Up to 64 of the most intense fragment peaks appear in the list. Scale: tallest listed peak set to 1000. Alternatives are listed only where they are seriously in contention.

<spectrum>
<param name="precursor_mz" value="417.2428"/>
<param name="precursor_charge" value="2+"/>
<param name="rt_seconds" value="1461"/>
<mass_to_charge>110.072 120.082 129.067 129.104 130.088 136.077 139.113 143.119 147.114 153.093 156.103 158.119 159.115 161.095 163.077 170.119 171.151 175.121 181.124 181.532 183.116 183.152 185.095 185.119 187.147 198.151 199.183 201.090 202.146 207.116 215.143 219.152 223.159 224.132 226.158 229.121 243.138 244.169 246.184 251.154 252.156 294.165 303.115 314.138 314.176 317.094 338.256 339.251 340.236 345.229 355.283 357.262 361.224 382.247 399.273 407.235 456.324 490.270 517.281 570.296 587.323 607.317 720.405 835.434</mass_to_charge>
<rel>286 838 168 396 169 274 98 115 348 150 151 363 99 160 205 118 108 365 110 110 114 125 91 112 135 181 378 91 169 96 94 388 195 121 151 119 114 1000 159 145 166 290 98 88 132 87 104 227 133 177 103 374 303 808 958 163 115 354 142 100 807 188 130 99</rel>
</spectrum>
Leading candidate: LLEAYPK (85%); alternatively LAELYPK (10%)
The fragments do not clearly separate these candidates.
Modified residues: none | Mass error: +1.9 ppm | Explained intensity: 22% | Cleavages seen: 5 of 6 | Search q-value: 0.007 | Protein: Malignant T-cell-amplified sequence 1 homolog (MCTS1, Q9W445)
Peaks accounted for for the first candidate:
147.114,y1
244.169,y2
407.235,y3
607.317,y5
720.405,y6
129.104,y1-H2O
130.088,y1-NH3
226.158,y2-H2O
199.183,a2
136.077,immonium Y

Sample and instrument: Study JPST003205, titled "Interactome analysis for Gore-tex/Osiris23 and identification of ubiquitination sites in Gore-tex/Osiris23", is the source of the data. Organism of origin: Drosophila melanogaster. Experimental condition: strain: Schneider 2 (S2) cells; material: cultured cells; medium: Sf-900II serum-free medium. The proteins underwent trypsin digestion.